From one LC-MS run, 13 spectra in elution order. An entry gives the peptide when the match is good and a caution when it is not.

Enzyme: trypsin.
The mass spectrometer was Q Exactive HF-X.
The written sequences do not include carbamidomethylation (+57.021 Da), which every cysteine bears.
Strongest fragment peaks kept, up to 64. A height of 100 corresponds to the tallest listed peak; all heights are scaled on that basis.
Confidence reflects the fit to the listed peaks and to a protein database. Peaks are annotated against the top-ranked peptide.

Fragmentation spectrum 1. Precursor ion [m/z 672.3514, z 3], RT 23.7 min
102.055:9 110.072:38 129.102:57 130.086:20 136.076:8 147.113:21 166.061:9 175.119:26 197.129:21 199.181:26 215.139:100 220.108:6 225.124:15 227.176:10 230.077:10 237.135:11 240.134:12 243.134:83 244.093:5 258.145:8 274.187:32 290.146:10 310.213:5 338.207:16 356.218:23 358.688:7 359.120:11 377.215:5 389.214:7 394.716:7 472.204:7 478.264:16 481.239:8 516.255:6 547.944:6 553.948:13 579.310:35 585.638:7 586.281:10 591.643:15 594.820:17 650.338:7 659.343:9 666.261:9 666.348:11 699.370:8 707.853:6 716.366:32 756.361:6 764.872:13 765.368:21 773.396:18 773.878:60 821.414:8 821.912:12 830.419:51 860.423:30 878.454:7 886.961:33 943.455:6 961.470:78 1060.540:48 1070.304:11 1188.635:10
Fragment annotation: 102.055 a1+, 110.072 imm H, 175.119 y1+, 199.181 internal LL-CO, 215.139 a2+, 225.124 b2-H2O+, 227.176 internal LL, 230.077 internal DN, 240.134 internal EK-H2O, 243.134 b2+, 244.093 internal NE, 258.145 internal EK, 338.207 b3-H2O+, 356.218 b3+, 358.688 y6++, 359.120 internal DNE, 377.215 y3+, 472.204 internal IDNE, 478.264 y4+, 481.239 y9++, 553.948 y15+++, 579.310 y5+, 591.643 y16+++, 594.820 y11++, 650.338 b12++, 659.343 y12++, 666.348 prec-H2O+++, 707.853 y13-NH3++, 716.366 y6+, 756.361 y7-NH3+, 764.872 y14-H2O++, 765.368 y14-NH3++, 773.396 y7+, 773.878 y14++, 821.414 y15-H2O++, 821.912 y15-NH3++, 830.419 y15++, 860.423 y8+, 878.454 y16-NH3++, 886.961 y16++, 943.455 y9-H2O+, 961.470 y9+, 1060.540 y10+, 1188.635 y11+
Suggested sequence: ELLIDNEKVTSGHTTTTR - confident

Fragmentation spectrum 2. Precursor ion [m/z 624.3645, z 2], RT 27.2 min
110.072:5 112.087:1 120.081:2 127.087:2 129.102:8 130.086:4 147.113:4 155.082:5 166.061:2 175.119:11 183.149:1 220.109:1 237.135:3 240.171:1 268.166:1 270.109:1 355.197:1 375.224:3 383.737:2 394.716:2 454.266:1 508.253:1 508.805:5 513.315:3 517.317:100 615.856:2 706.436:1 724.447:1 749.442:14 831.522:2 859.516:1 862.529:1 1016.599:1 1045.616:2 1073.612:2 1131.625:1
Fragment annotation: 112.087 imm R-NH3, 127.087 internal GP-CO, 155.082 internal GP, 175.119 y1+, 268.166 internal GPL, 270.109 internal DGP, 375.224 y6-NH3++, 383.737 y6++, 508.805 y9-NH3++, 513.315 y4+, 517.317 y9++, 615.856 prec-NH3++, 749.442 y6-NH3+, 862.529 y7-NH3+, 1016.599 y9-NH3+, 1045.616 a10+, 1073.612 b10+, 1131.625 y10-NH3+
Suggested sequence: VDGPLPRPQLR - probable

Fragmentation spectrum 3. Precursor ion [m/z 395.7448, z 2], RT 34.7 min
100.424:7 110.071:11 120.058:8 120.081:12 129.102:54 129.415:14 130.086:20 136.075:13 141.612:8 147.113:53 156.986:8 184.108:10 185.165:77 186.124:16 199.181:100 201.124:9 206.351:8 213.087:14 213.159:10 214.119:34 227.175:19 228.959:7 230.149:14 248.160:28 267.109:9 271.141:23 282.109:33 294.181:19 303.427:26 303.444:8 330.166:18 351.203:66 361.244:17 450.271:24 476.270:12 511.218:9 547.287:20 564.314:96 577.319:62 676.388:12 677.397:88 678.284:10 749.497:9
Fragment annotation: 120.081 imm F, 129.102 y1-H2O+, 130.086 y1-NH3+, 147.113 y1+, 186.124 internal NV-CO, 199.181 a2+, 214.119 internal NV, 227.175 b2+, 271.141 internal NVG, 294.181 y2+, 351.203 y3+, 450.271 y4+, 547.287 y5-NH3+, 564.314 y5+, 677.397 y6+
Suggested sequence: LLNVGFK - confident

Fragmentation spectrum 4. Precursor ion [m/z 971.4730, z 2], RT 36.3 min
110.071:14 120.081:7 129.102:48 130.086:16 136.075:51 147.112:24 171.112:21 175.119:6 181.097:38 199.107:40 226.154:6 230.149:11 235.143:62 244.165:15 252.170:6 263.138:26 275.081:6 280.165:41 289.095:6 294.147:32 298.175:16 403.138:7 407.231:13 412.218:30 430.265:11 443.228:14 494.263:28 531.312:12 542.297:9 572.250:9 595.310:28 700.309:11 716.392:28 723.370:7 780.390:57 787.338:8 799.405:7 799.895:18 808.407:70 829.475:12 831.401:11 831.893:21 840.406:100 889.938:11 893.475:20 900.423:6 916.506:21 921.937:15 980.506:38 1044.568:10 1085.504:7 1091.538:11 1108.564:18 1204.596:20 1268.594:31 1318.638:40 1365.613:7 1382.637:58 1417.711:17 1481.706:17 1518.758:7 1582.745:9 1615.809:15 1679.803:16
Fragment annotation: 129.102 y1-H2O+, 130.086 y1-NH3+, 136.075 imm Y, 147.112 y1+, 171.112 internal LG, 181.097 internal PT-H2O, 199.107 internal PT, 230.149 y2-CH4SO+, 235.143 a2+, 263.138 b2+, 275.081 internal NC, 280.165 internal PTV-H2O, 289.095 internal CQ, 294.147 y2+, 298.175 internal PTV, 403.138 internal NCQ, 407.231 y3+, 412.218 internal PTVN, 430.265 y4-CH4SO+, 443.228 b4-H2O+, 494.263 y4+, 531.312 y5-CH4SO+, 542.297 b5-H2O+, 572.250 internal PTVNC, 595.310 y5+, 700.309 internal PTVNCQ, 716.392 y7-CH4SO+, 723.370 y6+, 780.390 y7+, 808.407 y15-CH4SO++, 829.475 y8-CH4SO+, 831.401 y15-H2O++, 831.893 y15-NH3++, 840.406 y15++, 889.938 y16-CH4SO++, 893.475 y8+, 916.506 y9-CH4SO+, 921.937 y16++, 980.506 y9+, 1044.568 y10-CH4SO+, 1091.538 y10-NH3+, 1108.564 y10+, 1204.596 y11-CH4SO+, 1268.594 y11+, 1318.638 y12-CH4SO+, 1365.613 y12-NH3+, 1382.637 y12+, 1417.711 y13-CH4SO+, 1481.706 y13+, 1518.758 y14-CH4SO+, 1582.745 y14+, 1615.809 y15-CH4SO+, 1679.803 y15+
Suggested sequence: VYPTVNCQSLGQTSLM(ox)K - confident

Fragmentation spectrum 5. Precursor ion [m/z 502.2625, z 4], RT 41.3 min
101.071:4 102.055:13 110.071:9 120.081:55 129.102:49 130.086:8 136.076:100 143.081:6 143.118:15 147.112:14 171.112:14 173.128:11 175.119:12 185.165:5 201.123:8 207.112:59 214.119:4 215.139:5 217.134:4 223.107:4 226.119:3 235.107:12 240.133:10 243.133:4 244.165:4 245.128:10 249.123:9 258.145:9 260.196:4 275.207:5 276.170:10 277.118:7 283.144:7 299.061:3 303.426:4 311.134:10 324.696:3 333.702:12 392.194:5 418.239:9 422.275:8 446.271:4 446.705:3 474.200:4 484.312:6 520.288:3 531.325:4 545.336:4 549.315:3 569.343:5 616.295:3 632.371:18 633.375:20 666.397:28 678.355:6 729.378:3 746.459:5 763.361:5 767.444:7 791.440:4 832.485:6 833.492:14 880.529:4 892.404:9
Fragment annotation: 101.071 imm Q, 102.055 imm E, 120.081 imm F, 129.102 y1-H2O+, 130.086 y1-NH3+, 136.076 imm Y, 147.112 y1+, 207.112 a2+, 215.139 internal LT, 217.134 internal PF-CO, 235.107 b2+, 240.133 internal EK-H2O, 243.133 internal EL, 245.128 internal PF, 249.123 internal FE-CO, 258.145 internal EK, 275.207 y2+, 276.170 internal FK, 277.118 internal FE, 333.702 y5++, 392.194 internal PFF, 422.275 y3+, 520.288 internal PFFK, 569.343 y4+, 666.397 y5+, 767.444 y6+, 880.529 y7+
Suggested sequence: AYFEKTQEELTPFFKK - confident

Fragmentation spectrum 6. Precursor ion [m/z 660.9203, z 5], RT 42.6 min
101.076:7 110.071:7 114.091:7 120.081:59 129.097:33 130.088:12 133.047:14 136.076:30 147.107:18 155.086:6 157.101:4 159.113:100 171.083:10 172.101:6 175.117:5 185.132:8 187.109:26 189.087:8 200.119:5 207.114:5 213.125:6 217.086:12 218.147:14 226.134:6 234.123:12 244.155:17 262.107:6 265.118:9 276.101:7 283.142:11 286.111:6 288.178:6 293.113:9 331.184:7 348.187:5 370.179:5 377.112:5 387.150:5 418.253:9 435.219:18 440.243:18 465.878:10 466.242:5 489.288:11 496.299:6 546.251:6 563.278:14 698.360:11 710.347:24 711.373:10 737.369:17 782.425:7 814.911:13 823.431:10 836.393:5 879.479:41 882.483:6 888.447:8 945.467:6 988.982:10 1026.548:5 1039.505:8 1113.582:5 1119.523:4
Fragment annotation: 110.071 imm H, 120.081 imm F, 136.076 imm Y, 175.117 y1+, 265.118 a2+, 283.142 internal PGQ, 293.113 b2+, 440.243 y8++, 496.299 y4+, 698.360 y13++, 782.425 y7+, 836.393 b14++, 879.479 y8+, 1026.548 y9+, 1113.582 y10+
Suggested sequence: YEVEHCLDNKVGLNFSPGQSFPASQAHLR - probable

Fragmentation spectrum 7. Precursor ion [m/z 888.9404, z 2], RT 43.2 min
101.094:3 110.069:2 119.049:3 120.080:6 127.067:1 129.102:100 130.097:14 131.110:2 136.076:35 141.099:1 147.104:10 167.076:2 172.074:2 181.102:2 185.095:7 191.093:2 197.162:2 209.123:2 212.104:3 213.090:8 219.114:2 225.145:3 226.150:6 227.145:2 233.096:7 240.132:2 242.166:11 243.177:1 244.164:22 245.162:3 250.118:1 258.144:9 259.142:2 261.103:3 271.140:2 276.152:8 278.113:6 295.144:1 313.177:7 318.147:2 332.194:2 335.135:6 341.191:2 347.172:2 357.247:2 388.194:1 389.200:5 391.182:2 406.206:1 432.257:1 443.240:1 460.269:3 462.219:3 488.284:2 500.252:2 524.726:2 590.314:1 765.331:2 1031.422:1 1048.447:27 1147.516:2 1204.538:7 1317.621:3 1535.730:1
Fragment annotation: 120.080 imm F, 524.726 y10++, 765.331 y7+, 1031.422 y10-NH3+, 1048.447 y10+, 1147.516 y11+, 1204.538 y12+, 1317.621 y13+, 1535.730 y15+
Suggested sequence: LQAFLGVPGEGQGCTSR - probable

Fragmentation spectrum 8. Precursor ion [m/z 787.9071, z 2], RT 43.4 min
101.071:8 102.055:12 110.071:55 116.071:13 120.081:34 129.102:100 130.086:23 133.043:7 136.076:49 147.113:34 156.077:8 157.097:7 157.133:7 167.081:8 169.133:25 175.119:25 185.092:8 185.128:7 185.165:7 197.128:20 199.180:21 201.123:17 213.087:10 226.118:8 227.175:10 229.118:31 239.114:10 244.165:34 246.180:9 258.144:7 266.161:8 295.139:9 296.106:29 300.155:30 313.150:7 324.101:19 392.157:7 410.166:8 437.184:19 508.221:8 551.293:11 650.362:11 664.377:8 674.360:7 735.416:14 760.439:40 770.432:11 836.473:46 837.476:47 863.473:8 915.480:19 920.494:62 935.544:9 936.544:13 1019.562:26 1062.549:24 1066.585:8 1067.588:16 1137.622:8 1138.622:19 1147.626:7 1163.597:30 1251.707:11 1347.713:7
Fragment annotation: 101.071 imm Q, 102.055 a1+, 120.081 imm F, 175.119 y1+, 410.166 b5-H2O+, 551.293 y5+, 664.377 y6+, 735.416 y7+, 863.473 y8+, 920.494 y9+, 1019.562 y10+, 1147.626 y11+
Suggested sequence: EGGPSQVGQALSFAAR - probable

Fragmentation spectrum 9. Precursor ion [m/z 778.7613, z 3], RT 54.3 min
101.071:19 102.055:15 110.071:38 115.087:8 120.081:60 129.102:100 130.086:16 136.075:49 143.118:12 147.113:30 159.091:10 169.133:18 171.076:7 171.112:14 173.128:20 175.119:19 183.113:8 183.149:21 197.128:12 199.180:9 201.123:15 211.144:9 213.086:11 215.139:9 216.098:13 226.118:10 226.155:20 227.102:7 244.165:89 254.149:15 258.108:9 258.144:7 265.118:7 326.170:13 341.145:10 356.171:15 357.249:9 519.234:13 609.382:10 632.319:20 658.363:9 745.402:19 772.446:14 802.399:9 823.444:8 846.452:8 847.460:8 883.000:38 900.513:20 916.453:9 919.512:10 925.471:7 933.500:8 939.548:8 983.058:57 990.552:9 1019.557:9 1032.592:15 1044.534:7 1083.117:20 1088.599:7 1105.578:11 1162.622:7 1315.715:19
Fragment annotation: 110.071 imm H, 120.081 imm F, 136.075 imm Y, 171.076 b3-NH3++, 175.119 y1+, 226.118 b2-NH3+, 326.170 internal PLD, 341.145 b3-NH3+, 609.382 y5+, 658.363 y11++, 772.446 y6+, 823.444 b7+, 919.512 y7+, 990.552 y8+, 1019.557 b9+, 1105.578 y9+, 1315.715 y11+
Suggested sequence: NKDKHSIPVPLDAFYALIHR - probable
Apparently also in the isolation window: FAHYIITSQVVNSADTAKEVSFNVEIPK (4+), giving 147.113 y1+, 244.165 y2+, 356.171 b3+, 357.249 y3+, 519.234 b4+, 632.319 b5+, 745.402 b6+, 846.452 b7+, 933.500 y8+

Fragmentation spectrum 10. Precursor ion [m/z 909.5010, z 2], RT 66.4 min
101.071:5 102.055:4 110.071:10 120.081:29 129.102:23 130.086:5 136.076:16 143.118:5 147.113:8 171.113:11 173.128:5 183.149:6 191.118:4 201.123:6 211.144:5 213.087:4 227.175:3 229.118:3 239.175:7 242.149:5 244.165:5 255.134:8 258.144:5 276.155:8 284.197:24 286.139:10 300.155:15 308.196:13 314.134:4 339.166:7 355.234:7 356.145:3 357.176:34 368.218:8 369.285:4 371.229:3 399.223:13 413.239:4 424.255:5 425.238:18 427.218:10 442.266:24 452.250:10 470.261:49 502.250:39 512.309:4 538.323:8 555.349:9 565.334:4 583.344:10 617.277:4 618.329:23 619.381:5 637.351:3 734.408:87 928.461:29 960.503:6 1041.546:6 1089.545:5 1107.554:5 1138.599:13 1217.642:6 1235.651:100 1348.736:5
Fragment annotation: 102.055 imm E, 129.102 y1-H2O+, 130.086 y1-NH3+, 143.118 internal IG-CO, 147.113 y1+, 171.113 internal IG, 183.149 internal LP-CO, 201.123 internal DI-CO, 211.144 internal LP, 213.087 internal DP, 227.175 internal LL, 229.118 internal DI, 258.144 y2-H2O+, 276.155 y2+, 284.197 internal IGL, 286.139 internal DIG, 300.155 b3+, 308.196 internal LPP, 339.166 b4-H2O+, 356.145 internal PEE, 357.176 b4+, 399.223 internal DIGL, 427.218 internal PTLD, 442.266 a5+, 452.250 b5-H2O+, 470.261 b5+, 502.250 y4+, 555.349 a6+, 565.334 b6-H2O+, 583.344 b6+, 617.277 y5+, 618.329 y11++, 619.381 internal PPLPTL, 637.351 internal PLPTLD, 928.461 y8+, 1041.546 y9+, 1138.599 y10+, 1217.642 y11-H2O+, 1235.651 y11+, 1348.736 y12+
Suggested sequence: ADIGLLPPLPTLDPEEK - confident

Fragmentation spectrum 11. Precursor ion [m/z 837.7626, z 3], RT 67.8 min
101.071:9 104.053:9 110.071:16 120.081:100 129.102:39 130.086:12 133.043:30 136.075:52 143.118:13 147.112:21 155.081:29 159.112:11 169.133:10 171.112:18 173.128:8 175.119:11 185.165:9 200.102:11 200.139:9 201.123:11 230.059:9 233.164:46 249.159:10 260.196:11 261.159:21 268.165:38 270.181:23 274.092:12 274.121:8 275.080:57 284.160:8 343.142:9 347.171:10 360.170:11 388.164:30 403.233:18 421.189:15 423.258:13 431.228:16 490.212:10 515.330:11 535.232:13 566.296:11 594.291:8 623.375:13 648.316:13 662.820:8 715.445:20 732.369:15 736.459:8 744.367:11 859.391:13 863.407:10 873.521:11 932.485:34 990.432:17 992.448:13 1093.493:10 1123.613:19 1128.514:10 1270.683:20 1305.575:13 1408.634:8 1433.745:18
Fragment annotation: 110.071 imm H, 120.081 imm F, 129.102 y1-H2O+, 130.086 y1-NH3+, 133.043 imm C(cam), 136.075 imm Y, 143.118 internal GL-CO, 147.112 y1+, 155.081 internal PG, 171.112 internal GL, 173.128 internal TV-CO, 201.123 internal TV, 233.164 a2+, 260.196 y2+, 261.159 b2+, 268.165 internal IPG, 274.121 internal LC, 275.080 internal CN, 388.164 internal LCN, 421.189 b3+, 423.258 y3+, 431.228 internal PGLY, 535.232 b4+, 594.291 internal PGLYY, 623.375 y5+, 648.316 b5+, 736.459 y6+, 873.521 y7+, 932.485 y15++, 1123.613 y9+, 1270.683 y10+, 1433.745 y11+
Suggested sequence: FLCNIPGLYYFSYHITVYLK - confident

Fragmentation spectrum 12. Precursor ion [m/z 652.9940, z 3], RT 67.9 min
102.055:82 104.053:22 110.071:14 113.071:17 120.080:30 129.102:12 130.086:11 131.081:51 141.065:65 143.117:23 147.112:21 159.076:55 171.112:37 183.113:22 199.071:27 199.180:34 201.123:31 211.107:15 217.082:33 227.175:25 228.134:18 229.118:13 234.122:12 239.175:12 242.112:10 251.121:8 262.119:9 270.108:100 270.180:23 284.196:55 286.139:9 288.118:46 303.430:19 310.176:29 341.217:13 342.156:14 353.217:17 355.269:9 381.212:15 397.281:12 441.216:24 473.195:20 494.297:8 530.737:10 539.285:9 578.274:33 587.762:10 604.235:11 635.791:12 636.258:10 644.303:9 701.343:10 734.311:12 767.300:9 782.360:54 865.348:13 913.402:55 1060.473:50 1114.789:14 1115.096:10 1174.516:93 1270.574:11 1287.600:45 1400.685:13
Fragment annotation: 102.055 imm E, 104.053 imm M, 110.071 imm H, 120.080 imm F, 129.102 y1-H2O+, 130.086 y1-NH3+, 131.081 a2+, 141.065 b2-H2O+, 143.117 internal GL-CO, 147.112 y1+, 159.076 b2+, 171.112 internal GL, 199.071 internal SE-H2O, 199.180 internal LL-CO, 201.123 internal EV-CO, 211.107 internal EV-H2O, 217.082 internal SE, 227.175 internal LL, 228.134 internal LN, 229.118 internal EV, 234.122 internal NF-CO, 262.119 internal NF, 270.108 b3-H2O+, 270.180 internal VGL, 284.196 internal GLL, 286.139 internal EVG, 288.118 b3+, 310.176 y2+, 341.217 internal LLN, 342.156 internal GFH, 397.281 internal GLLL, 441.216 y3+, 473.195 internal MGFH, 530.737 y8++, 539.285 b6-H2O+, 578.274 y4+, 587.762 y9++, 635.791 y10-NH3++, 644.303 y10++, 782.360 y6+, 913.402 y7+, 1060.473 y8+, 1174.516 y9+, 1270.574 y10-NH3+, 1287.600 y10+, 1400.685 y11+
Suggested sequence: ASEVGLLLNFMGFHMYK - confident

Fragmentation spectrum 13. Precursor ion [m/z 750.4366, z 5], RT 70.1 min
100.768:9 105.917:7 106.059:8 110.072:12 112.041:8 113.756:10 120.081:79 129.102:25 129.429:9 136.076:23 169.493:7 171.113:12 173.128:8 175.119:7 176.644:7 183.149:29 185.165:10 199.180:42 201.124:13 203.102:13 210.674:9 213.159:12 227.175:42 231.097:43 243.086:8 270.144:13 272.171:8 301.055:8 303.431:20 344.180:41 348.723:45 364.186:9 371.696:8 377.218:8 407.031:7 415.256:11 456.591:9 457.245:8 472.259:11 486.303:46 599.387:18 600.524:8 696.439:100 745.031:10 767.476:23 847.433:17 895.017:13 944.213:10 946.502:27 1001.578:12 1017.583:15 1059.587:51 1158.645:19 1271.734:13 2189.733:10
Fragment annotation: 110.072 imm H, 120.081 imm F, 171.113 internal GL, 173.128 internal LS-CO, 175.119 y1+, 199.180 a2+, 201.124 internal LS, 227.175 b2+, 270.144 internal TAP, 272.171 y2+, 348.723 y6++, 415.256 internal LLST, 486.303 y4+, 599.387 y5+, 696.439 y6+, 767.476 y7+, 1001.578 y9+
Suggested sequence: LLLSTVVGLFTAPGLHLKQPFVQSLSSFAPITLPR - possible
Apparently also in the isolation window: TELVLVNYIYFK (2+), giving 231.097 b2+, 344.180 b3+, 457.245 y3+, 847.433 y6+, 946.502 y7+, 1059.587 y8+, 1271.734 y10+